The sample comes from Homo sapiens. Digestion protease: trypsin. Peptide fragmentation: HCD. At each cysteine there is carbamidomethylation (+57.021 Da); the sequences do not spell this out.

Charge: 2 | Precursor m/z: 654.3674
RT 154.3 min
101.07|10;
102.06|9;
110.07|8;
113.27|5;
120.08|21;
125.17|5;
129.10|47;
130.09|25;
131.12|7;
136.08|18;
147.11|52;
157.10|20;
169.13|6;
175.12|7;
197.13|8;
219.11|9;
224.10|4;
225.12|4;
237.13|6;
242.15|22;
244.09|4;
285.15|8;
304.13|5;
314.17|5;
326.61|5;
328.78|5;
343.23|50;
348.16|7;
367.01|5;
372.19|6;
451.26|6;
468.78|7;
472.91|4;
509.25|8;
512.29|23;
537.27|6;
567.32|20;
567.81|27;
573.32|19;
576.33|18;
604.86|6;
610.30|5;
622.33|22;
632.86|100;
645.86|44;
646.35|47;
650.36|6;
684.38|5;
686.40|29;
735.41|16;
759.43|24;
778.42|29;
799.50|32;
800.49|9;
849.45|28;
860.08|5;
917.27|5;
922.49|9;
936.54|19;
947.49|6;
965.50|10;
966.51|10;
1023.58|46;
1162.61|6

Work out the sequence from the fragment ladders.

The precursor at m/z 654.3674, charge 2+, has a neutral mass of 1306.720 Da.

The y ions, taken from the C-terminus, build up from water plus a proton (19.018):
y1 147.11: +128.09 = K
y3 343.23: +196.12 = maybe P + V; order not shown
y5 573.32: +230.09 = maybe E + T, or M + V; order not shown
y6 686.40: +113.08 = L/I
y7 799.50: +113.10 = L/I
y8 936.54: +137.04 = H
y9 1023.58: +87.04 = S
Step from the last y ion to MH+: 284.15 = maybe Q + R; order not shown

Beginning at a proton (1.007), read the b ions from the N-terminus:
b ion 157.10: +156.09 = maybe R, or G + V; order not shown
b ion 285.15: +128.05 = Q
b ion 372.19: +87.04 = S
b ion 509.25: +137.06 = H
b ion 622.33: +113.08 = L/I
b ion 735.41: +113.08 = L/I
b ion 965.50: +230.09 = maybe E + T, or M + V; order not shown
Taking water and the last b ion from MH+ leaves 324.22 = an unresolved gap

So far the sequence reads <gap 156.09>QSHLL<gap 230.09><gap 196.12>K, with masses in place of the unread parts. Each L may be isoleucine.

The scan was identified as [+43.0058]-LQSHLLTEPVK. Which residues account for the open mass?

- [+43.0058]-L: calculated 156.090, observed 156.09
- TE: calculated 230.090, observed 230.09
- PV: calculated 196.121, observed 196.12
Peptide mass: 1306.725 Da (calculated).

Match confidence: 99%
Interpreted peaks: 101.07: imm Q; 102.06: imm E; 110.07: imm H; 129.10: a1; 130.09: y1-NH3; 147.11: y1; 157.10: b1; 169.13: internal-PV-CO; 197.13: internal-PV; 285.15: b2; 343.23: y3; 372.19: b3; 451.26: internal-SHLL; 468.78: y8++; 509.25: b4; 512.29: y9++; 567.32: y10-H2O++; 567.81: y10-NH3++; 573.32: y5; 576.33: y10++; 622.33: b5; 645.86: prec-NH3++; 686.40: y6; 735.41: b6; 799.50: y7; 936.54: y8; 947.49: b8-H2O; 965.50: b8; 966.51: b8 13C; 1023.58: y9